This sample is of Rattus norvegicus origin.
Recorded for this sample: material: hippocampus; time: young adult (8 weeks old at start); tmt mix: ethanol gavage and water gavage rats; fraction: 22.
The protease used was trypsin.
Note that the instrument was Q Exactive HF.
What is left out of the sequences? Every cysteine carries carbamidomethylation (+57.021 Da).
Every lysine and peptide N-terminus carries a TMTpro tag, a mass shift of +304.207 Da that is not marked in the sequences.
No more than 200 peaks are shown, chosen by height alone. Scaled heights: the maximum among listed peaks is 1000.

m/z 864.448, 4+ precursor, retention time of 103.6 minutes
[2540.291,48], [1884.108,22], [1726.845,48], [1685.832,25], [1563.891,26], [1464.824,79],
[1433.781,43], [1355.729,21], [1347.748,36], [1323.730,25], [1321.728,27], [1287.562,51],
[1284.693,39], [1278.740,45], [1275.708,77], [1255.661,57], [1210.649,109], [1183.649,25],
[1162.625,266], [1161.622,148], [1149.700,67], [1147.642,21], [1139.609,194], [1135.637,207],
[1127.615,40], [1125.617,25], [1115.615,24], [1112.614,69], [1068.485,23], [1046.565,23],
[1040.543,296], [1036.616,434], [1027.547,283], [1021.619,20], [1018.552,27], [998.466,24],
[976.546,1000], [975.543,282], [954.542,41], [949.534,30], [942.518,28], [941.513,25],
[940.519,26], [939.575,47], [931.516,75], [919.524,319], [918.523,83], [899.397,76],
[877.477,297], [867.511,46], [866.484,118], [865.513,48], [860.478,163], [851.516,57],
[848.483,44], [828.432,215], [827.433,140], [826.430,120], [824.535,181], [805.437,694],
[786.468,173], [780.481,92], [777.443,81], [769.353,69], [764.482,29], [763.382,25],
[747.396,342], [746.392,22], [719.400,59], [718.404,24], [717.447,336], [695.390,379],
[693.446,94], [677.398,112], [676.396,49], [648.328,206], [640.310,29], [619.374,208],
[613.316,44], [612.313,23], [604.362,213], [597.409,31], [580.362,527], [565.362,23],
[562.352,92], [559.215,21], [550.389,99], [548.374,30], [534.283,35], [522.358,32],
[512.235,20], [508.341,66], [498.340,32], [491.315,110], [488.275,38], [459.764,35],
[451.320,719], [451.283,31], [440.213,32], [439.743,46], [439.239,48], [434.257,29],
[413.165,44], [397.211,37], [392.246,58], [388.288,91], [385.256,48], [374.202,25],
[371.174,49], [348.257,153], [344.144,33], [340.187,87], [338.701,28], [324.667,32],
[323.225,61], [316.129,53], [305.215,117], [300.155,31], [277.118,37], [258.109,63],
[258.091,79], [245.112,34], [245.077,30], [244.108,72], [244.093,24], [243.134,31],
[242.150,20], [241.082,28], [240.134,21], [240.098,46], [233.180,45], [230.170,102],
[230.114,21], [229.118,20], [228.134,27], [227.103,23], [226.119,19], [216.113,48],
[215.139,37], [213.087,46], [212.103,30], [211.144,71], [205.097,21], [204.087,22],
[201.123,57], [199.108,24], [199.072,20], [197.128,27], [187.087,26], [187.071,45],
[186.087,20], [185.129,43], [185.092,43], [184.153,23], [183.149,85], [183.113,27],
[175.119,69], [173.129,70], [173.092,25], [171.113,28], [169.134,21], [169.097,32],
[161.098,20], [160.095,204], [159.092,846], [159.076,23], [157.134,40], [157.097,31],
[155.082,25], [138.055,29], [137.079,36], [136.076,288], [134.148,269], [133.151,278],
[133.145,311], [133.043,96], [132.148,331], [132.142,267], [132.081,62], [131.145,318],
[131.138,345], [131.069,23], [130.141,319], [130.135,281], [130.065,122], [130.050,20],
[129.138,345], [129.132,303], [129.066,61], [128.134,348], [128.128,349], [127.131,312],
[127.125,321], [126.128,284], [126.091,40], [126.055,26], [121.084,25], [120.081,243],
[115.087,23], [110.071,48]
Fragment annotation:
- reporter, 126.128
- reporter, 127.125
- reporter, 127.131
- reporter, 128.128
- reporter, 128.134
- reporter, 129.132
- reporter, 129.138
- reporter, 130.135
- reporter, 130.141
- reporter, 131.138
- reporter, 131.145
- reporter, 132.142
- reporter, 132.148
- reporter, 133.145
- reporter, 133.151
- reporter, 134.148
- W immonium, 159.092
- W immonium+i, 160.095
- W immonium+2i, 161.098
- int EGG, 244.093
- int GEL, 300.155
- intact tag, 305.215
- int PLE, 340.187
- b1, 392.246
- int PLEG, 397.211
- y1, 451.320
- b2, 491.315
- y2-18, 562.352
- y2, 580.362
- b3, 619.374
- int PLEGGW, 640.310
- b4, 676.396
- y3, 695.390
- a5, 777.443
- b5, 805.437
- y4, 826.430
- b6, 918.523
- b7, 975.543
- y7, 1125.617
- b8, 1161.622
ID: SVQGELGWIASPLEGGWEEVSIMDEK, highly likely, 90%
Molecular formula: C142[13C]14H242N32[15N]4O49S; Matched intensity: 46%; Cleavages seen: 13 of 25; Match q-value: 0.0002; Organism: Rattus norvegicus; Measured neutral mass: 3453.763 Da